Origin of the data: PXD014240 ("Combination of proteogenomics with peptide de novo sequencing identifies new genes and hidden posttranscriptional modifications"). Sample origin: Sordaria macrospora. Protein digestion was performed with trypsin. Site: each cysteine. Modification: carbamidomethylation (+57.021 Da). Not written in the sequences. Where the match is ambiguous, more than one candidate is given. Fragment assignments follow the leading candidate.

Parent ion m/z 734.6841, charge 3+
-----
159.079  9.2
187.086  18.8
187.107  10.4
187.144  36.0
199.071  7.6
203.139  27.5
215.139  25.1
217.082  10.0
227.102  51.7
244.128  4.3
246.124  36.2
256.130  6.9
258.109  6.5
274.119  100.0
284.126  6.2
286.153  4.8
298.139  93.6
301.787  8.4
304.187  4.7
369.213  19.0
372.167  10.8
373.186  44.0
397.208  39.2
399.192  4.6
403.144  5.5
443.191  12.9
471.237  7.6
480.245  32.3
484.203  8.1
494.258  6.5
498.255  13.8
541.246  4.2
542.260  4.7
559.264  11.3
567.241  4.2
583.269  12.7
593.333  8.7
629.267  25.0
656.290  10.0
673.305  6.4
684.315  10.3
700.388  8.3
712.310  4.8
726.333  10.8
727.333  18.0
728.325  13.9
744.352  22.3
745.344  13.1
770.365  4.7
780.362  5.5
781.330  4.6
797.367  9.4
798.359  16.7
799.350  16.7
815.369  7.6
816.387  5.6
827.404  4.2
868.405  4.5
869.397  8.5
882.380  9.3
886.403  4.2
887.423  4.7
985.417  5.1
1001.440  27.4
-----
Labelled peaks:
| m/z | ion |
|---|---|
| 203.14 | y2 |
| 304.19 | y3 |
| 700.39 | y7 |
| 274.12 | b2 |
| 373.19 | b3 |
| 559.26 | b4 |
| 673.31 | b5 |
| 744.35 | b6 |
| 815.37 | b7 |
| 886.40 | b8 |
| 1001.44 | b9 |
| 541.25 | b4-H2O |
| 656.29 | b5-NH3 |
| 726.33 | b6-H2O |
| 727.33 | b6-NH3 |
| 797.37 | b7-H2O |
| 798.36 | b7-NH3 |
| 868.41 | b8-H2O |
| 869.40 | b8-NH3 |
| 246.12 | a2 |
| 258.11 | int. AAD |
| 298.14 | int. PEA |
| 372.17 | int. WNA |
| 397.21 | int. PEAV |
| 403.14 | int. SEGE |
| 471.24 | int. VWNA |
| 498.26 | int. PEAVT |
Best hit: SWVWNAAADVSEGEPEAVTLA (prob. 0.99)
Elemental formula: C98H144N24O34; Cleavages seen: 11 of 20; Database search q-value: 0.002; From protein: RanBD1 domain-containing protein (SMACR_01879, A0A8S8ZYP0); Organism: Sordaria macrospora; Precursor neutral mass: 2201.030 Da; Peptide ends: one end was not made by the enzyme